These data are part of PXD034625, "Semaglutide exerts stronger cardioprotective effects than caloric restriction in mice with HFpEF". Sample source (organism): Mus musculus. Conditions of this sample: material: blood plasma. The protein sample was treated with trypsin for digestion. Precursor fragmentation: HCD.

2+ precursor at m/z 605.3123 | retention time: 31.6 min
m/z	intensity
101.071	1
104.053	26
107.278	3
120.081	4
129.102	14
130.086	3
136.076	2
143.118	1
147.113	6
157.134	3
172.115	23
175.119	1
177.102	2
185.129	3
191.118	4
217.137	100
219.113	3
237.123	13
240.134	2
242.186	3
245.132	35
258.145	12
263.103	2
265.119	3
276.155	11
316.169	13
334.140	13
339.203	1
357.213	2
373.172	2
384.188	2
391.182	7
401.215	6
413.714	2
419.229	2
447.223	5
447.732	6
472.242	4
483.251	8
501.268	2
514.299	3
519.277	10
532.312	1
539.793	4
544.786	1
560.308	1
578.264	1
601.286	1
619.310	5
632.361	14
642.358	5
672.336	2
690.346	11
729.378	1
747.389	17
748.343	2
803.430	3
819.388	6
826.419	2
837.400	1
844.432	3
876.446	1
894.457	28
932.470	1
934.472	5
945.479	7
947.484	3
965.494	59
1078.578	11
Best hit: MLAFDLKDEK
P(correct): 99%
Mods: none | Elemental formula: C54H88N12O17S | Monoisotopic mass: 1208.6111 Da | Precursor error: -0.9 ppm | Matched intensity: 79% | Bonds covered: 9 of 9 | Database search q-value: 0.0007 | Observed mass: 1208.610 Da | Peptide ends: one end was not made by the enzyme
Fragment annotation:
* 217.137 = a2
* 965.494 = y8
* 245.132 = b2
* 894.457 = y7
* 104.053 = Imm-M
* 747.389 = y6
* 129.102 = y1-H2O
* 632.361 = y5
* 316.169 = b3
* 334.140 = int(AFD)
* 258.145 = y2-H2O
* 1078.578 = y9
* 276.155 = y2
* 519.277 = y4
* 483.251 = y8++
* 391.182 = y3
* 447.732 = y7++
* 147.113 = y1
* 934.472 = b8
* 447.223 = int(LAFD)
* 539.793 = y9++
* 120.081 = Imm-F
* 191.118 = int(AF-CO)
* 472.242 = int(DLKD)
* 185.129 = int(LA)
* 947.484 = y8-H2O
* 130.086 = y1-NH3
* 157.134 = int(LA-CO)
* 219.113 = int(AF)
* 242.186 = int(LK)
* 357.213 = int(DLK)
* 501.268 = y4-H2O
* 373.172 = y3-H2O
* 263.103 = int(FD)
* 578.264 = b5
* 876.446 = y7-H2O
* 729.378 = y6-H2O